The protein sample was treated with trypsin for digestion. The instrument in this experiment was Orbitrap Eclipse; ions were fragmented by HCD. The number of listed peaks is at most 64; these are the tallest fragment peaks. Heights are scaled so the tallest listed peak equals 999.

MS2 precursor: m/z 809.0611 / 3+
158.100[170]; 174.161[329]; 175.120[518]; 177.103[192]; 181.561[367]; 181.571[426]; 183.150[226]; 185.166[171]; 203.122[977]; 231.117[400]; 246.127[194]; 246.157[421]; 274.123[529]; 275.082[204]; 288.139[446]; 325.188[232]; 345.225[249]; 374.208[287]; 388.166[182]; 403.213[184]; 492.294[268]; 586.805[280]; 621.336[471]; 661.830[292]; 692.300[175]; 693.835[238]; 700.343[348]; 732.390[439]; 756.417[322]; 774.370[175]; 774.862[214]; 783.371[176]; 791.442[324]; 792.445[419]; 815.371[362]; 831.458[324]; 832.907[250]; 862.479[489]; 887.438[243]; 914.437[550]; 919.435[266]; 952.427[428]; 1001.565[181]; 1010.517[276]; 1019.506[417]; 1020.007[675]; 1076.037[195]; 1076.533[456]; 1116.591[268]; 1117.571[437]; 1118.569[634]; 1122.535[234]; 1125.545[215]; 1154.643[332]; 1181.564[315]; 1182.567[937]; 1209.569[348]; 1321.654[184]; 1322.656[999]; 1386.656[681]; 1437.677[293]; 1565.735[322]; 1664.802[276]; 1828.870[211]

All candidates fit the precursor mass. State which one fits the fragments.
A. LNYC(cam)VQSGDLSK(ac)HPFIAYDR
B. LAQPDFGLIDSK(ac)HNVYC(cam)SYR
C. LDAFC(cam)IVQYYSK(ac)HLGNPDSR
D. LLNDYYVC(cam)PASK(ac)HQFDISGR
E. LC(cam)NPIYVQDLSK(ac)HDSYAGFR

E, i.e. LC(cam)NPIYVQDLSK(ac)HDSYAGFR. Ion types: b and y; matched: 1 for A, 1 for B, 2 for C, 2 for D and 18 for E.

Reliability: confident, 99%
Ions assigned: y11 1322.656, y17++ isotope 1020.007, y15++ 914.437, b2 274.123, y1 175.120, y18++ 1076.533, y8 952.427, y17++ 1019.506, y7 815.371, y6 700.343, y10 1209.569, y13 1565.735, y12 1437.677, y11++ 661.830, PIY internal 374.208, y14 1664.802, y14++ 832.907, y9 1122.535, NPI internal 325.188, y13-NH3++ 774.862, a2 246.127, b3 388.166, y13++ 783.371, y13-H2O++ 774.370